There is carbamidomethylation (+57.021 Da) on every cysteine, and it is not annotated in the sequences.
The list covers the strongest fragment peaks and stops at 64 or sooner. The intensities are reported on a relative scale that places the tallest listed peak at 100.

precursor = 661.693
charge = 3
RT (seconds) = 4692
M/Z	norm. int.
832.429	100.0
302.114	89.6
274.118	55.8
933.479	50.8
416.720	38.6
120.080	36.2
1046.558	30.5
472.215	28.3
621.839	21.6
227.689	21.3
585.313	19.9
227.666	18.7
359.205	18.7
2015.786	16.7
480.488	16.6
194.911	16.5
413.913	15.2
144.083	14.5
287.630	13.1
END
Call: DWLGIVGPVLTPPQEHPK [good]
Source protein: Single-strand selective monofunctional uracil DNA glycosylase (SMUG1, Q53HV7)
Measured neutral mass: 1982.057 Da
What each peak is:
274.118,a2
302.114,b2
416.720,y7++
472.215,b4
585.313,b5
621.839,y11++
832.429,y7
933.479,y8
1046.558,y9

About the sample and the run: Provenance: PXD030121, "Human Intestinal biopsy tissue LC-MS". Derived from Homo sapiens. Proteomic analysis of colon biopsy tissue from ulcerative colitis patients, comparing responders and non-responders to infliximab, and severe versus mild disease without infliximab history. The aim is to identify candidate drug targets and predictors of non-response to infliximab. Sample conditions: material: colon biopsy tissue; clinical group: severe ulcerative colitis; treatment: none (no infliximab history). Protease used: trypsin. The mass spectrometer used was Orbitrap Exploris 480, with HCD as the fragmentation method.